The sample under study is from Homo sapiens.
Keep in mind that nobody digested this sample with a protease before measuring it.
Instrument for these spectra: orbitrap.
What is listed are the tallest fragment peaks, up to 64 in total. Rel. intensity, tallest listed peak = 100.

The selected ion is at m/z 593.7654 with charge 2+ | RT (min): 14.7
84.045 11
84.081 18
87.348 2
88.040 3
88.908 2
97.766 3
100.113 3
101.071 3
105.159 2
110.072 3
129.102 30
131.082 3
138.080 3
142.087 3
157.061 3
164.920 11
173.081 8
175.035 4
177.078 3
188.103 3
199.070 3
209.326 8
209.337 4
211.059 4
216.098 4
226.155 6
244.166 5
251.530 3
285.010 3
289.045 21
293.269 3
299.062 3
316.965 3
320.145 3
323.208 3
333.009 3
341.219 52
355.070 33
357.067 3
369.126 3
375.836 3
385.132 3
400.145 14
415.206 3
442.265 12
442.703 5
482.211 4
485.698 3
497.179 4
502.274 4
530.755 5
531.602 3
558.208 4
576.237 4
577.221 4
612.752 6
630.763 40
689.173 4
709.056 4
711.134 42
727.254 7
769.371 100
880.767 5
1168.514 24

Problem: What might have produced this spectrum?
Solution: QSSDPDDTPPK
Probability: 0.99
Other possibilities: -

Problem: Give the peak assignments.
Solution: y7 (769.371), y3 (341.219), y1-H2O (129.102), imm. K-NH3 (84.081), b4-H2O (400.145), y4 (442.265), imm. Q-NH3 (84.045), b7-H2O (727.254), y2-H2O (226.155), y8++ (442.703), y2 (244.166), b2 (216.098), a1 (101.071), y3-H2O (323.208), a2 (188.103), imm. D (88.040), b2-NH3 (199.070)

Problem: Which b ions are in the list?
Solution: b2.

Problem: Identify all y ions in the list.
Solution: y2, y3, y4, y7 and y8.